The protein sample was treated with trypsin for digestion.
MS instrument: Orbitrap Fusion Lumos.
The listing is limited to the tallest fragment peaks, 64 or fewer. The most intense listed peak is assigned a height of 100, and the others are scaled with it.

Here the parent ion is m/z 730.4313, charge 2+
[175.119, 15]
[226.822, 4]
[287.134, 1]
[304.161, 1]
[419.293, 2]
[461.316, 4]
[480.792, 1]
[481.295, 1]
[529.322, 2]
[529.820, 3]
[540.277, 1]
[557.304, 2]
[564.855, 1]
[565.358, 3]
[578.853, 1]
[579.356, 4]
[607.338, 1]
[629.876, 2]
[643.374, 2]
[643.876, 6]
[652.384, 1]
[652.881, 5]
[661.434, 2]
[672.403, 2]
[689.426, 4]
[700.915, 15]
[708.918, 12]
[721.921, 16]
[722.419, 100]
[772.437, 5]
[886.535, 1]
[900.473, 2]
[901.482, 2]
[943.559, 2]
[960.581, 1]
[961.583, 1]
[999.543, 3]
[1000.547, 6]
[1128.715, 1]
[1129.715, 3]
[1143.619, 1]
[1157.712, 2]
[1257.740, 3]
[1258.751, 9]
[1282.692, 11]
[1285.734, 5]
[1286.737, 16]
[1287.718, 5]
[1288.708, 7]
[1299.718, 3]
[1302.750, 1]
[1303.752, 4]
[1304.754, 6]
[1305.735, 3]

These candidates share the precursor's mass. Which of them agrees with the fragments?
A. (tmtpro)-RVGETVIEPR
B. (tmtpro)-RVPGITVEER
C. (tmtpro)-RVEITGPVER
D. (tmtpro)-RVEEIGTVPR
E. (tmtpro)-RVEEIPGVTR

C, namely (tmtpro)-RVEITGPVER.

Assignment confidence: 99%
Fragment assignments: y1 = 175.119, y2-NH3 = 287.134, y2 = 304.161, b1 = 461.316, b6²⁺ = 480.792, b7²⁺ = 529.322, y5-NH3 = 540.277, y5 = 557.304, b8²⁺ = 578.853, b9²⁺ = 643.374, a3 = 661.434, b3-NH3 = 672.403, b3 = 689.426, p-NH3²⁺ = 721.921, b5-NH3 = 886.535, y8 = 900.473, b6-NH3 = 943.559, b6 = 960.581, b6+i = 961.583, y9 = 999.543, a9 = 1257.740, b9 = 1285.734